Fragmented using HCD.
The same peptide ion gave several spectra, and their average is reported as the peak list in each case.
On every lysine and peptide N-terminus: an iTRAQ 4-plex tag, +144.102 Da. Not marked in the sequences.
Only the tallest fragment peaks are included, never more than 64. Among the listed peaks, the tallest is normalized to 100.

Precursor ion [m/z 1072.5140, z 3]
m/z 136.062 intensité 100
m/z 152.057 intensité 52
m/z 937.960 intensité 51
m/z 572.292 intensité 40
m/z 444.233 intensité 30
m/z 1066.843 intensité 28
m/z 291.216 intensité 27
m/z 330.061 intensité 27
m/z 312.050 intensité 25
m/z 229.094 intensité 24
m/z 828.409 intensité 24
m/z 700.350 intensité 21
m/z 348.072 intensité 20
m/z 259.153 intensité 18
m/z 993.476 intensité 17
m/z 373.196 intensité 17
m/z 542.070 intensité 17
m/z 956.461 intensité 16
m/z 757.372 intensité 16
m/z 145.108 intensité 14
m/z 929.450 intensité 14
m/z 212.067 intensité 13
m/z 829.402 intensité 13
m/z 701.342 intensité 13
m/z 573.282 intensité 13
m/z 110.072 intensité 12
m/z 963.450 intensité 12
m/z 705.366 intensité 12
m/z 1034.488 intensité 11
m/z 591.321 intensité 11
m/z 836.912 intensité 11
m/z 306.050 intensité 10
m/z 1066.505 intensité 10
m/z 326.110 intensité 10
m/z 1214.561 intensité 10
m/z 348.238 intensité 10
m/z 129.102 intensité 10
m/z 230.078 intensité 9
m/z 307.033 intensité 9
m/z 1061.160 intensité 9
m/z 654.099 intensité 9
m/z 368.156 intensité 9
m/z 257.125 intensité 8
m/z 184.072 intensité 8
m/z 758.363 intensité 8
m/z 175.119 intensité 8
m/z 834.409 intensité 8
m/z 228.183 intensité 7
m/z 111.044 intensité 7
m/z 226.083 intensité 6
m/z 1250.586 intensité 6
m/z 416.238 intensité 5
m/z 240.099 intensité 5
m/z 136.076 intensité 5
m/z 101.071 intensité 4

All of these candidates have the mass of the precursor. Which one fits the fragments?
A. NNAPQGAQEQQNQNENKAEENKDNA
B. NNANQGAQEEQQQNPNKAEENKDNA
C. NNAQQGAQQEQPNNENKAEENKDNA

Candidate C: NNAQQGAQQEQPNNENKAEENKDNA. Tally of matched b and y ions: 8 for A, 8 for B and 15 for C.

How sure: secure
Marked peaks:
| m/z | ion |
|---|---|
| 591.321 | y4 |
| 705.366 | y5 |
| 834.409 | y6 |
| 963.450 | y7 |
| 1034.488 | y8 |
| 937.960 | y14++ |
| 1066.505 | y16++ |
| 259.153 | b1 |
| 373.196 | b2 |
| 444.233 | b3 |
| 572.292 | b4 |
| 700.350 | b5 |
| 757.372 | b6 |
| 828.409 | b7 |
| 956.461 | b8 |
| 929.450 | y14-NH3++ |
| 993.476 | y15-NH3++ |
| 416.238 | a3 |
| 1066.843 | parent-NH3+++ |
| 257.125 | internal QGA |
| 101.071 | imm Q |
| 145.108 | whole tag |
| 701.342 | b5 isotope |
| 758.363 | b6 isotope |
| 829.402 | b7 isotope |